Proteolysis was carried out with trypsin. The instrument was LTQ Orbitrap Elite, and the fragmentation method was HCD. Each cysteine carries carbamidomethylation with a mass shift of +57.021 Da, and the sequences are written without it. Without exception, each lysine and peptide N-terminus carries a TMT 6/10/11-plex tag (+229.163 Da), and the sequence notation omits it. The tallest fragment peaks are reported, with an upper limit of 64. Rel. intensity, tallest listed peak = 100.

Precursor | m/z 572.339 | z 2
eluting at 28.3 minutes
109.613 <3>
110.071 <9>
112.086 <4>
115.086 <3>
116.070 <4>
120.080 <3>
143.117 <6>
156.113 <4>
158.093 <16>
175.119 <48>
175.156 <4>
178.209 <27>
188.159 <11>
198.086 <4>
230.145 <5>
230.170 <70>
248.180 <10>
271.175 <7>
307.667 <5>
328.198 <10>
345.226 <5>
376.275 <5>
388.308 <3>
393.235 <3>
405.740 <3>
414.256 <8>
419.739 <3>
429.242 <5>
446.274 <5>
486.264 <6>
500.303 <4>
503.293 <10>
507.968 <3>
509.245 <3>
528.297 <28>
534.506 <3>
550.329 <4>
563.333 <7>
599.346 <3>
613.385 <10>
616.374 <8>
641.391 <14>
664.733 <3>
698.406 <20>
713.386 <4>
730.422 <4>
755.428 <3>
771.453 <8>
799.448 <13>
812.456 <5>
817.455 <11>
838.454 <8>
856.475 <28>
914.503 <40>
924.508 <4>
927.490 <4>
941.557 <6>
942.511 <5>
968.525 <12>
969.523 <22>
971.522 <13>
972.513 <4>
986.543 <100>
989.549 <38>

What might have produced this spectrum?
* PSNLGTGLR (prob. 0.99)

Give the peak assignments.
  175.119 y1
  345.226 y3
  446.274 y4
  503.293 y5
  616.374 y6
  730.422 y7
  817.455 y8
  414.256 b2
  528.297 b3
  641.391 b4
  698.406 b5
  799.448 b6
  856.475 b7
  158.093 y1-NH3
  271.175 y2-NH3
  328.198 y3-NH3
  429.242 y4-NH3
  486.264 y5-NH3
  599.346 y6-NH3
  500.303 a3
  613.385 a4
  771.453 a6
  563.333 precursor-H2O 2+
  112.086 imm(R-NH3)
  230.170 whole tag

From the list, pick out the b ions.
b2, b3, b4, b5, b6 and b7.

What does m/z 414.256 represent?
The annotation at m/z 414.256 is b2, which stands for the first 2 residues (PS), charge 1+.

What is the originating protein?
Creatine kinase S-type, mitochondrial (Ckmt2, Q6P8J7), residues 318 to 326; the same sequence is also encoded elsewhere (other genes: 3).